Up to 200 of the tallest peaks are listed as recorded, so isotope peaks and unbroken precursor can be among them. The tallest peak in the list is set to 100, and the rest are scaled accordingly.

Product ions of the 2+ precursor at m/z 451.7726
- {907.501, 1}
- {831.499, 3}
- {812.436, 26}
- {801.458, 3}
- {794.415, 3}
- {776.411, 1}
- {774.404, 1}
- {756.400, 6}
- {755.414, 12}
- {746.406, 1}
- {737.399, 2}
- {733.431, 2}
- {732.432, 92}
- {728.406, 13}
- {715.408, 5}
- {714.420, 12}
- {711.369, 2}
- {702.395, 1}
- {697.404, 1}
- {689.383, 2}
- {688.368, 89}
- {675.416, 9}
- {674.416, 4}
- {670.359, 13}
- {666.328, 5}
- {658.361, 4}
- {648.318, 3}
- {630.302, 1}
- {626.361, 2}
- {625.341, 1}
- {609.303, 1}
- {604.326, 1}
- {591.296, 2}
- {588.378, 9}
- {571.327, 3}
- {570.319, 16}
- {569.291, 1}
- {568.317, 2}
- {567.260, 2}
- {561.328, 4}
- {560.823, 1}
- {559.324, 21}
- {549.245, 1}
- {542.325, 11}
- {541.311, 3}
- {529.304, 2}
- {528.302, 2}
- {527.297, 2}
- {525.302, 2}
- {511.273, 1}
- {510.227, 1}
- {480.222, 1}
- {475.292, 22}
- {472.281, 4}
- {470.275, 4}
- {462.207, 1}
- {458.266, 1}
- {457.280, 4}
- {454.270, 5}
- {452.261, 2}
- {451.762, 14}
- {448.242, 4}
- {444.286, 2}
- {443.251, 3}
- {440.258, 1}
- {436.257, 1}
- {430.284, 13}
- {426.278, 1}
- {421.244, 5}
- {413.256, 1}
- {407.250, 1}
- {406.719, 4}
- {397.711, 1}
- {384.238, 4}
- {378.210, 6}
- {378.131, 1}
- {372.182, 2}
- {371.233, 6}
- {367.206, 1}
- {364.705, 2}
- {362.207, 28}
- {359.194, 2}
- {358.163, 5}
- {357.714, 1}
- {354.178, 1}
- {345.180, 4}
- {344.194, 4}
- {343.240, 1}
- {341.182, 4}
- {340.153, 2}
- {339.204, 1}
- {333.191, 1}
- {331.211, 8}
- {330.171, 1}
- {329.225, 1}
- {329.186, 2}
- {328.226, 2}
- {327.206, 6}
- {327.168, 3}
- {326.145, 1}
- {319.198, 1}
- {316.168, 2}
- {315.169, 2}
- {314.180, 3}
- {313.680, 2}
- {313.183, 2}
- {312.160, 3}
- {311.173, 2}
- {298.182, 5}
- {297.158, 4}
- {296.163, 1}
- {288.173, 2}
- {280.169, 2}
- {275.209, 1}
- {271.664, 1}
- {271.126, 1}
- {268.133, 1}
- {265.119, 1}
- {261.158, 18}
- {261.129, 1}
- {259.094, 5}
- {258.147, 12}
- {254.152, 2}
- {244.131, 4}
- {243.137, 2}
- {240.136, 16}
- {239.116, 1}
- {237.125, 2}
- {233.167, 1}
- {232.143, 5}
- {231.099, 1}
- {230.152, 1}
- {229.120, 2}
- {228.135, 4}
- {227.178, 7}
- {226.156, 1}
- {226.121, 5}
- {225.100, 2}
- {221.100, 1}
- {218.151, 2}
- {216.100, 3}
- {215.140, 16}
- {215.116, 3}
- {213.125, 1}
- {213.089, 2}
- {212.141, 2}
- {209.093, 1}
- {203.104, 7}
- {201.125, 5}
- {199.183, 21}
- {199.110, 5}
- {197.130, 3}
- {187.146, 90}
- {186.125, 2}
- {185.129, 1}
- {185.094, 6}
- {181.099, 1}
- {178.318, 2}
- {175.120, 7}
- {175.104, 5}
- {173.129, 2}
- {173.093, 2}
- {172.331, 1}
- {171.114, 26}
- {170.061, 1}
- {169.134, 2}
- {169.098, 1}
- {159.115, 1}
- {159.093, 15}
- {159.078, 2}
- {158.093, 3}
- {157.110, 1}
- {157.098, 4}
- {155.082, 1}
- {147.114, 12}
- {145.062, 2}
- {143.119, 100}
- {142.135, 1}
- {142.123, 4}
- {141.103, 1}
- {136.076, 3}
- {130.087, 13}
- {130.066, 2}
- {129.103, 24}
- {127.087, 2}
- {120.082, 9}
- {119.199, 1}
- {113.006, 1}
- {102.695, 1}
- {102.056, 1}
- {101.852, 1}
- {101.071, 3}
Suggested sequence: AVGSILTNK
Probability correct: 0.99
Mods: none | Elemental formula: C39H71N11O13 | Mass error: +8.2 ppm | Share of listed intensity explained: 38% | Order not fixed by the main ion series: none
Interpreted peaks:
129.103: y1-H2O
130.087: y1-NH3
143.119: a2
147.114: y1
171.114: b2
228.135: b3
240.136: internal GSI-H2O
244.131: y2-NH3
258.147: internal GSI
261.158: y2
297.158: b4-H2O
311.173: internal LTN-H2O
315.169: b4
328.226: internal ILT
329.186: internal LTN
344.194: y3-H2O
345.180: y3-NH3
357.714: y7-H2O^2
362.207: y3
371.233: internal GSIL
407.250: y8-H2O^2
457.280: y4-H2O
458.266: y4-NH3
475.292: y4
588.378: y5
675.416: y6
714.420: y7-H2O
715.408: y7-NH3
732.432: y7
733.431: y7+i
831.499: y8

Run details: Proteins were cut into peptides with trypsin. Data were collected with HCD fragmentation on Orbitrap Fusion Lumos.